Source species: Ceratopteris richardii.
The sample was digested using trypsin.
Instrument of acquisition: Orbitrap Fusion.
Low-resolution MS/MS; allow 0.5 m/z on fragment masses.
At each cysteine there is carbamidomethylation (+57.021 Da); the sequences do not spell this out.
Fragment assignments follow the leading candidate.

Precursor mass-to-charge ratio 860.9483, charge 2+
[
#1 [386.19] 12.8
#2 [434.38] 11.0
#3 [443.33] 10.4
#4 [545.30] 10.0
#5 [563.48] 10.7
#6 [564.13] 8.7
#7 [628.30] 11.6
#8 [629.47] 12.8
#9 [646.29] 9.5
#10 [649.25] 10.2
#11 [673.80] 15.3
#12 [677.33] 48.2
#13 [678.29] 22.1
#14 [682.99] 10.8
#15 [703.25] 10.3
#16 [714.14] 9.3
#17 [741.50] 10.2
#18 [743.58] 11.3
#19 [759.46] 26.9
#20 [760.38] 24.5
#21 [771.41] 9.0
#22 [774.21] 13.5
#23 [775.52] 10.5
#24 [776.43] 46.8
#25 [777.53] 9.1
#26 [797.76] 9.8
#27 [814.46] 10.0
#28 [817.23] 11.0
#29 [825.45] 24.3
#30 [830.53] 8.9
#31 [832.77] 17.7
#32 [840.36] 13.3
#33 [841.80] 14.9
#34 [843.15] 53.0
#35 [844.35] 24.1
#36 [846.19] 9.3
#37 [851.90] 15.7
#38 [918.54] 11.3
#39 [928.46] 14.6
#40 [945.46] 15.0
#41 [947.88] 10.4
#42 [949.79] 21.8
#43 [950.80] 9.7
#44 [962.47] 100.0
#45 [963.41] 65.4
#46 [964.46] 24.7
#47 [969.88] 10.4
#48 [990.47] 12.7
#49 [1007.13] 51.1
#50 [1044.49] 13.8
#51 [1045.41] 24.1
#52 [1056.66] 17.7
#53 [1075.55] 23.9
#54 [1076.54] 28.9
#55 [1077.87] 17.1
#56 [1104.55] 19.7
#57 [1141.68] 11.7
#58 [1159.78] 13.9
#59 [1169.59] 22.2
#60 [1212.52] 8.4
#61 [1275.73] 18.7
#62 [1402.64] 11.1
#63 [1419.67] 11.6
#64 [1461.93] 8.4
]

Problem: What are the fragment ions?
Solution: 434.38 is y3+, 677.33 is y5+, 776.43 is y6+, 962.47 is y7+, 1075.55 is y8+, 1275.73 is y10+, 646.29 is b6+, 759.46 is b7+, 1044.49 is b9+, 1159.78 is b10+, 545.30 is y4-NH3+, 628.30 is b6-H2O+, 741.50 is b7-H2O+, 928.46 is b8-NH3+, 1141.68 is b10-H2O+, 629.47 is b6-NH3+ or y10-H2O++, 945.46 is b8+ or y7-NH3+, 851.90 is parent-H2O++, 678.29 is y5+ iso1, 777.53 is y6+ iso1, 963.41 is y7+ iso1

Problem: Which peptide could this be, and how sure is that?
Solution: LGQFSLLWVDQMQR, confident

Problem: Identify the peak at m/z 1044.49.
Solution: m/z 1044.49 is assigned as b9+, that is, the first 9 residues (LGQFSLLWV), charge 1+.

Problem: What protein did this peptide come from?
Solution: alanine--glyoxylate transaminase (KP509_12G065300, A0A8T2TPJ6), residues 92 to 105.